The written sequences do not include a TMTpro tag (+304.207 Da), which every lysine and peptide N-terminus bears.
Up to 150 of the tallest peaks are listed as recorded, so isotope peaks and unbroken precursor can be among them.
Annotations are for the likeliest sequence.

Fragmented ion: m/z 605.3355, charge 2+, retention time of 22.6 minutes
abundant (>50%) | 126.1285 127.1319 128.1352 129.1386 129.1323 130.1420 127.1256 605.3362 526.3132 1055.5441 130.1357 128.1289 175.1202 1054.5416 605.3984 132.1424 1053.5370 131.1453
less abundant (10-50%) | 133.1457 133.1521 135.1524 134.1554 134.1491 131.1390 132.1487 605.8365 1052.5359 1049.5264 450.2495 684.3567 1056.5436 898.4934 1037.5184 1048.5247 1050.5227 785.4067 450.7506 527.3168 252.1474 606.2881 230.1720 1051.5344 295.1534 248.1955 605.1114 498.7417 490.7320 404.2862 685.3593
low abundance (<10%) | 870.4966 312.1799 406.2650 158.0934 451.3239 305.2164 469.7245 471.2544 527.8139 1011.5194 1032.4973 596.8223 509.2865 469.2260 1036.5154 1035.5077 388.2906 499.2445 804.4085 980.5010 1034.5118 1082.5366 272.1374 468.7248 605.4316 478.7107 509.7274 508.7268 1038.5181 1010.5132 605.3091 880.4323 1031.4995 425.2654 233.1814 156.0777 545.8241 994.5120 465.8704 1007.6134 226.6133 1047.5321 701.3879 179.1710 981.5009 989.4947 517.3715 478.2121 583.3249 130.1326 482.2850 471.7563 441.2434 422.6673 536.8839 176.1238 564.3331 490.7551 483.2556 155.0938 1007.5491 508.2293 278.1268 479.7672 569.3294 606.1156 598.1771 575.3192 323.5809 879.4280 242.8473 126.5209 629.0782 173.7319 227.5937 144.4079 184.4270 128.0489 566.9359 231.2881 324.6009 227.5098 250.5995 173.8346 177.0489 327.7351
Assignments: 175.1202 [y1], 312.1799 [y2], 425.2654 [y3], 526.3132 [y4], 804.4085 [y6], 406.2650 [b1], 569.3294 [b2], 684.3567 [b3], 785.4067 [b4], 898.4934 [b5], 158.0934 [y1-NH3], 295.1534 [y2-NH3], 509.2865 [y4-NH3], 870.4966 [a5], 596.8223 [precursor-NH3^2], 605.3362 [precursor^2], 305.2164 [whole tag], 126.1285 [reporter ion], 127.1256 [reporter ion], 127.1319 [reporter ion], 128.1289 [reporter ion], 128.1352 [reporter ion], 129.1323 [reporter ion], 129.1386 [reporter ion], 130.1326 [reporter ion], 130.1357 [reporter ion], 130.1420 [reporter ion], 131.1390 [reporter ion], 131.1453 [reporter ion], 132.1424 [reporter ion], 132.1487 [reporter ion], 133.1457 [reporter ion], 133.1521 [reporter ion], 134.1491 [reporter ion], 134.1554 [reporter ion], 135.1524 [reporter ion], 176.1238 [y1 iso1], 527.3168 [y4 iso1], 605.8365 [precursor^2 iso1], 685.3593 [b3 iso1]
Call: TYDTLHR
Reliability: near certain, 99%
Precursor error: +7.5 ppm
Explained intensity: 64%
Protein: Calcium-dependent secretion activator 2 (Cadps2, Q8BYR5)
Position in protein: 1260-1266
Species: Mus musculus
Observed mass: 1208.656 Da

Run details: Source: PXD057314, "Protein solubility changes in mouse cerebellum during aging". Sample origin: Mus musculus. The study examines how protein solubility in mouse cerebellum changes with age, profiling soluble and insoluble (insolubilome) tissue fractions. Samples were pooled in one 18-plex TMT set, and each run is one basic pH reverse phase fraction of that pooled mix. Sample conditions: run type: fraction series; material: cerebellum; fraction: 54. The digesting enzyme was trypsin. Instrument used: Orbitrap Exploris 480. Fragmentation used: HCD.